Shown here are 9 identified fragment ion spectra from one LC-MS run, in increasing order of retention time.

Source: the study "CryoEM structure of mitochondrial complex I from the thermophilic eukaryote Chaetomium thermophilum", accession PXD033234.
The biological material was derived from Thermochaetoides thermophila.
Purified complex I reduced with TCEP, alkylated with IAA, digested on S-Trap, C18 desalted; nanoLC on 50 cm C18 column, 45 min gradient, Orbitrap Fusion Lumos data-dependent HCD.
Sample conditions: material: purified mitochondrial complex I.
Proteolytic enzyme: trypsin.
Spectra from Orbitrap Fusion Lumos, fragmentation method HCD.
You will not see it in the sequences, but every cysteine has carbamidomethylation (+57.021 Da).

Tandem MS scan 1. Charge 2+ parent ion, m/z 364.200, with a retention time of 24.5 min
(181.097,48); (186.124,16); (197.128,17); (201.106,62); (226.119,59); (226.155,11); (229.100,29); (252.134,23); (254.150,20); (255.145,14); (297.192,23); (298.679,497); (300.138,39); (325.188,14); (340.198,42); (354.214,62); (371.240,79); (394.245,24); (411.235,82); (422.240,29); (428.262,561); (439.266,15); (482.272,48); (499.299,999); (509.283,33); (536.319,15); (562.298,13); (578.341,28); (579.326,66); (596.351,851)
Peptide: MPAGPVR 99%
Formula: C31H54N10O8S
Annotated peaks:
y3+ 371.240
y4+ 428.262
y5+ 499.299
y6+ 596.351
y6++ 298.679
b2+ 229.100
b3+ 300.138
y3-NH3+ 354.214
y4-NH3+ 411.235
y5-NH3+ 482.272
y6-NH3+ 579.326
a2+ 201.106
internal PV 197.128
internal PAG 226.119
internal GPV 254.150
internal AGPV 325.188
internal PAGPV 422.240

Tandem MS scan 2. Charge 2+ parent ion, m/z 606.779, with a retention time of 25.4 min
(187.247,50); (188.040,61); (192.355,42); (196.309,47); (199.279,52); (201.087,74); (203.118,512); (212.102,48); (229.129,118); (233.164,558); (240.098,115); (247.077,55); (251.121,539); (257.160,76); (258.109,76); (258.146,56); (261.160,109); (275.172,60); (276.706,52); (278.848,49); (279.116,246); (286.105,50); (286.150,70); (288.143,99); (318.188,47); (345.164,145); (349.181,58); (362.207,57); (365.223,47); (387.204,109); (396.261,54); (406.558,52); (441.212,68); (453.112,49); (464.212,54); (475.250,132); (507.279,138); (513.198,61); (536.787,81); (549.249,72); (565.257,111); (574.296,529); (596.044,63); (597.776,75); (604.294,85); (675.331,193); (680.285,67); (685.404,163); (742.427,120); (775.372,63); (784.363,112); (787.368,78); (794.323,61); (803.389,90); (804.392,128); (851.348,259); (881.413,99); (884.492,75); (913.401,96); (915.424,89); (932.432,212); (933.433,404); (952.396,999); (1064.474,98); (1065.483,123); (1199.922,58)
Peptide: FITGNDTDSSR 99%
Formula: C49H77N15O21
Annotated peaks:
y3+ 349.181
y4+ 464.212
y5+ 565.257
y6+ 680.285
y7+ 794.323
y8+ 851.348
y9+ 952.396
y10+ 1065.483
b2+ 261.160
b3+ 362.207
a2+ 233.164
p-H2O++ 597.776
Likely co-fragmented peptide: FMEQAEAEQK (2+), giving y2+ 275.172, b2+ 279.116, y4+ 475.250, y5+ 604.294, y6+ 675.331, y7+ 803.389, y8+ 932.432

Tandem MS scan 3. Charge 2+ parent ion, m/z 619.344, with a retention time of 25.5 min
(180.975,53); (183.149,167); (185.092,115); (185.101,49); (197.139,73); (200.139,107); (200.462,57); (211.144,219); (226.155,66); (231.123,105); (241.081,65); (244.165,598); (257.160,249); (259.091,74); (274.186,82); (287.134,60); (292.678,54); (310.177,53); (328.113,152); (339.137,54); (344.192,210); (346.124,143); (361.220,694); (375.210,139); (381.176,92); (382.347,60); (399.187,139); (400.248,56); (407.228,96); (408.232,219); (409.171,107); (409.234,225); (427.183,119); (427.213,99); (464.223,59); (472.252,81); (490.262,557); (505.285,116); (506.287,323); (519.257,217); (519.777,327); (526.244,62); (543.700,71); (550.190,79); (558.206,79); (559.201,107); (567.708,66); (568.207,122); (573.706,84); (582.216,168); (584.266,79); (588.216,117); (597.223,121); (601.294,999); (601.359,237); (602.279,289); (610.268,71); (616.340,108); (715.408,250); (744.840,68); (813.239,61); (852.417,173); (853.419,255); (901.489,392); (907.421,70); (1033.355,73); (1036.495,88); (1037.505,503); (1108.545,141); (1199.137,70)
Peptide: AKHWVAELQR 90%
Formula: C56H88N18O14
Annotated peaks:
y5+ 616.340
y6+ 715.408
y7+ 901.489
y8++ 519.777
b2+ 200.139

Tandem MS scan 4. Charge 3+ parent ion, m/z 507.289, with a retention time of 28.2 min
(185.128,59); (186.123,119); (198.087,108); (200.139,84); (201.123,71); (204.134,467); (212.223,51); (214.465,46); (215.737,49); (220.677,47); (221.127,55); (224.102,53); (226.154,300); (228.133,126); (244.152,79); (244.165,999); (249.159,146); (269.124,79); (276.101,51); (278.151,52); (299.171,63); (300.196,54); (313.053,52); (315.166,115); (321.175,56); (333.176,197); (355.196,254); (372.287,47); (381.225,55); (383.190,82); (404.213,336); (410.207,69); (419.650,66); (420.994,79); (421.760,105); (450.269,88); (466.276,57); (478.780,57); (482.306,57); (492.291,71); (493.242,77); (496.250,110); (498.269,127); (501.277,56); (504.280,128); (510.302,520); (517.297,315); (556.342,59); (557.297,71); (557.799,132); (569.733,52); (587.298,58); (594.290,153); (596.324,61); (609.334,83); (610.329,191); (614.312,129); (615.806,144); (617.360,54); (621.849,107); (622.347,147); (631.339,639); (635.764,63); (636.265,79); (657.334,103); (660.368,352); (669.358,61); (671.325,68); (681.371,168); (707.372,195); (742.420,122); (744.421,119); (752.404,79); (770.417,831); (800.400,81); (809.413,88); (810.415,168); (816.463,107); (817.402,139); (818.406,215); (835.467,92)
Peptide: SIKNIEKITNTMK 90%
Formula: C65H118N18O21S
Annotated peaks:
y2+ 278.151
y4+ 493.242
y5+ 594.290
y6+ 707.372
y7+ 835.467
y10++ 596.324
y11++ 660.368
b2+ 201.123
b5+ 556.342
b11++ 621.849
p-H2O+++ 501.277
b11++ iso1 622.347
Likely co-fragmented peptide: GGGPKIPYPK (2+), giving y2+ 244.165, b4+ 269.124, y4+ 504.280, b6+ 510.302, y5+ 617.360, b8+ 770.417

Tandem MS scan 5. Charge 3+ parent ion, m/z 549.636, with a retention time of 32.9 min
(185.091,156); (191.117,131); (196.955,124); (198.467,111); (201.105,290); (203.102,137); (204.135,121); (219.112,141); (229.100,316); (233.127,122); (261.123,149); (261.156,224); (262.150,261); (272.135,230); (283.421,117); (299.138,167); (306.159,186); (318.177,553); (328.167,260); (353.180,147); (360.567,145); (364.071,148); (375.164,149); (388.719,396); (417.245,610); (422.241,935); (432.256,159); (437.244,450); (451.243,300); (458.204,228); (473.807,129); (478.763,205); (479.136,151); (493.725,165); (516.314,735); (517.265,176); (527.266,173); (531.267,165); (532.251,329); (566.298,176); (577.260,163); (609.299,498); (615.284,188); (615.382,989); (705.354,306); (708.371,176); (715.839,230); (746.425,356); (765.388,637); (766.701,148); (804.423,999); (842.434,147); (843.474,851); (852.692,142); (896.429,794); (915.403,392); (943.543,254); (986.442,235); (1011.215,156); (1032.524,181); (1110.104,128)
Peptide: VKDKDAFPMVVVGNK 99%
Formula: C74H123N19O21S
Annotated peaks:
y2+ 261.156
y3+ 318.177
y4+ 417.245
y5+ 516.314
y6+ 615.382
y7+ 746.425
y8+ 843.474
y8++ 422.241
b7+ 804.423
b8++ 451.243
b9+ 1032.524
b10++ 566.298
internal PMV 328.167
Likely co-fragmented peptide: TTMGVFESAR (2+), giving b2+ 203.102, y5+ 609.299, y6+ 708.371, y7+ 765.388, y8+ 896.429

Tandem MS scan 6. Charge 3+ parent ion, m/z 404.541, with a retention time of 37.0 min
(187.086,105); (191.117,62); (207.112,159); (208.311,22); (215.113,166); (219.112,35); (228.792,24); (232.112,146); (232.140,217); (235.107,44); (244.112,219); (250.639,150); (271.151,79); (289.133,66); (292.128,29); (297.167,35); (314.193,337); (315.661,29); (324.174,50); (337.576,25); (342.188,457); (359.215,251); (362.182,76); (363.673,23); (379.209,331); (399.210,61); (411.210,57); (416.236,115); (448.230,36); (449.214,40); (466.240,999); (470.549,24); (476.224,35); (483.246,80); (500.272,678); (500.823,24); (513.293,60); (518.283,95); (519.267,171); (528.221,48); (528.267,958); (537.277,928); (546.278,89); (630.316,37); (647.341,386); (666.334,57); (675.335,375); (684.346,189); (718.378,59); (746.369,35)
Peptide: RGGAWFASFGR 99%
Formula: C56H78N18O13
Annotated peaks:
y2+ 232.140
y3+ 379.209
y4+ 466.240
y5+ 537.277
y6+ 684.346
b3+ 271.151
b4+ 342.188
b5+ 528.267
b6+ 675.335
b7+ 746.369
y2-NH3+ 215.113
y3-NH3+ 362.182
y4-H2O+ 448.230
y4-NH3+ 449.214
y5-H2O+ 519.267
y6-H2O+ 666.334
b4-H2O+ 324.174
a4+ 314.193
a5+ 500.272
a6+ 647.341
a7+ 718.378
internal FA-CO 191.117
internal SF-CO 207.112
internal FA 219.112
internal SF 235.107
internal SFG 292.128

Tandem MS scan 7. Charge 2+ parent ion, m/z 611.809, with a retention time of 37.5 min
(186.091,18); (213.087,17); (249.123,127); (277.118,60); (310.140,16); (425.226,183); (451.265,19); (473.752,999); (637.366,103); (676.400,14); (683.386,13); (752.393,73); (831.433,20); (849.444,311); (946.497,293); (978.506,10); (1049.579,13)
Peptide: FEPPDSVYLR 99%
Formula: C57H83N13O17
Annotated peaks:
y3+ 451.265
y5+ 637.366
y6+ 752.393
y7+ 849.444
y7++ 425.226
y8+ 946.497
y8++ 473.752
b2+ 277.118
y7-H2O+ 831.433
a2+ 249.123
internal PD 213.087
internal PPD 310.140

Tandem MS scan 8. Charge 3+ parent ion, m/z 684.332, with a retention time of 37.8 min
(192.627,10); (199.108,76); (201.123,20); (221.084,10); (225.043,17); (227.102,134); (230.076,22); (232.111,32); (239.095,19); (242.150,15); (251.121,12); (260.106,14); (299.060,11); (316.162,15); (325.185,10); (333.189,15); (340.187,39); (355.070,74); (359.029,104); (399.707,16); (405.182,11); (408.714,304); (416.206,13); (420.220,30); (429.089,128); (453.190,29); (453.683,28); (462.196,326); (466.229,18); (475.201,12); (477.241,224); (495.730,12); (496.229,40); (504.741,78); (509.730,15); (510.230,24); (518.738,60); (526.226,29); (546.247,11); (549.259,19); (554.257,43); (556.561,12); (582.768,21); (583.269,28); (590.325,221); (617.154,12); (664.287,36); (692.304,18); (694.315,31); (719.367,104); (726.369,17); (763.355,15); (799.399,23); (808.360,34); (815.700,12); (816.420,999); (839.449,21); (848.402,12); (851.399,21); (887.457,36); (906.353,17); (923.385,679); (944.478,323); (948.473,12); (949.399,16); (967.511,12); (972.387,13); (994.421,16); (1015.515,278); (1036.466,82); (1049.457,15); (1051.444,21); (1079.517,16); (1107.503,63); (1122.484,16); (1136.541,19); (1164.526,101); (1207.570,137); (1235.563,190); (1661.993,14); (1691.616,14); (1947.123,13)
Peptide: CVRFMNDIAGAPELGSTGR 99%
Formula: C85H139N27O28S2
Annotated peaks:
y3+ 333.189
y4+ 420.220
y5+ 477.241
y6+ 590.325
y7+ 719.367
y8+ 816.420
y8++ 408.714
y9+ 887.457
y10+ 944.478
y11+ 1015.515
b2+ 260.106
b3+ 416.206
b5+ 694.315
b6+ 808.360
b7+ 923.385
b7++ 462.196
b8+ 1036.466
b8++ 518.738
b9+ 1107.503
b9++ 554.257
b10+ 1164.526
b10++ 582.768
b11+ 1235.563
y3-NH3+ 316.162
y8-NH3+ 799.399
y8-H2O++ 399.707
b4-NH3+ 546.247
b7-NH3+ 906.353
b7-H2O++ 453.190
b7-NH3++ 453.683
b8-H2O++ 509.730
b8-NH3++ 510.230
a2+ 232.111
a9+ 1079.517
a11+ 1207.570
internal PE-CO 199.108
internal PE 227.102
internal ND 230.076
internal IAG 242.150
internal PEL 340.187
internal RFMN 549.259
b10++ iso1 583.269

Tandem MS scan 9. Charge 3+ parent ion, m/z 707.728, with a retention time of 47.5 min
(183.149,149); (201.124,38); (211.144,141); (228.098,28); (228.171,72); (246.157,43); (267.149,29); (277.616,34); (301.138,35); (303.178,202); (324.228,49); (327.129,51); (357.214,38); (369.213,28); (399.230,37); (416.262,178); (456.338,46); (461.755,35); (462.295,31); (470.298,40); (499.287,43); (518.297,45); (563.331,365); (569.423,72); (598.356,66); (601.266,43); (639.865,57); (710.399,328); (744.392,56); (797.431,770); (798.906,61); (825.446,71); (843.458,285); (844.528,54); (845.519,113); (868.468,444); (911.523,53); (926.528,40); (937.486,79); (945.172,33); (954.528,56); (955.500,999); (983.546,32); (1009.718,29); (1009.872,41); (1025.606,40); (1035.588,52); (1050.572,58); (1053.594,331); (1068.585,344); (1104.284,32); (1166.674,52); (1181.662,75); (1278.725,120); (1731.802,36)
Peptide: VKEIGASSAPLLSASFFIGAR 99%
Formula: C97H157N25O28
Annotated peaks:
y2+ 246.157
y3+ 303.178
y4+ 416.262
y5+ 563.331
y6+ 710.399
y7+ 797.431
y8+ 868.468
y9+ 955.500
y10+ 1068.585
y11+ 1181.662
y12+ 1278.725
y12++ 639.865
b2+ 228.171
b3+ 357.214
b4+ 470.298
b6+ 598.356
b9+ 843.458
b11+ 1053.594
b12+ 1166.674
y9-H2O+ 937.486
y10-H2O+ 1050.572
b2-NH3+ 211.144
b9-H2O+ 825.446
b10-H2O++ 461.755
b11-H2O+ 1035.588
b11-H2O++ 518.297
a11+ 1025.606
internal LS 201.124
internal PLL 324.228
internal SAPL 369.213